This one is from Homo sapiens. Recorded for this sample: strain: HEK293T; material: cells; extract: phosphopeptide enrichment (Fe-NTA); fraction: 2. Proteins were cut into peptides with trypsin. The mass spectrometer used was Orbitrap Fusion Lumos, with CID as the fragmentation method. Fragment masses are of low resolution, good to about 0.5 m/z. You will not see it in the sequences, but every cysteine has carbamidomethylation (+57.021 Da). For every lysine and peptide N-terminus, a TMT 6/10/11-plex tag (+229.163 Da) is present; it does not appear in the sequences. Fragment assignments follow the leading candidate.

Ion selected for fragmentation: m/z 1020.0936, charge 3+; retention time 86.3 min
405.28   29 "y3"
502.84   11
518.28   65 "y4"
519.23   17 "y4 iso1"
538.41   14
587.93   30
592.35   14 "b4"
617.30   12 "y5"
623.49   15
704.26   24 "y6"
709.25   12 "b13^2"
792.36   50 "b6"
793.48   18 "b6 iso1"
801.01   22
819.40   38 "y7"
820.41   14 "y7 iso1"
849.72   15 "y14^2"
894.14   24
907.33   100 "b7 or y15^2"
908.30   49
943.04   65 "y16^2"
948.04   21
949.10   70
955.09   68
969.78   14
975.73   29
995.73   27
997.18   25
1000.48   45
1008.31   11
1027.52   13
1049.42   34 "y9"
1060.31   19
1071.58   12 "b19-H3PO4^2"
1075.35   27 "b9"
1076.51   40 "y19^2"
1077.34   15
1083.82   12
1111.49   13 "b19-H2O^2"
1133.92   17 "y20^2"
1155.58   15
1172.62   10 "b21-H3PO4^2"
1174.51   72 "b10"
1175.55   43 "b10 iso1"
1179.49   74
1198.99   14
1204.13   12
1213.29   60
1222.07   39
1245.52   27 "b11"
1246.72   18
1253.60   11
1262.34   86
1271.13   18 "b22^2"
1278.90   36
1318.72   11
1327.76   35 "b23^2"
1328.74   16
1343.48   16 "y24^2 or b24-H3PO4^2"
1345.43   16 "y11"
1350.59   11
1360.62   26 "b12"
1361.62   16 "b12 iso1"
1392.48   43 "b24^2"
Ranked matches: {"SGSMSLDPAVADGS(ph)ES(ph)ETEDSVLETR": 0.75, "SGSMSLDPAVADGS(ph)ESET(ph)EDSVLETR": 0.15, "SGSMSLDPAVADGSES(ph)ET(ph)EDSVLETR": 0.05}
Precursor neutral mass: 3057.259 Da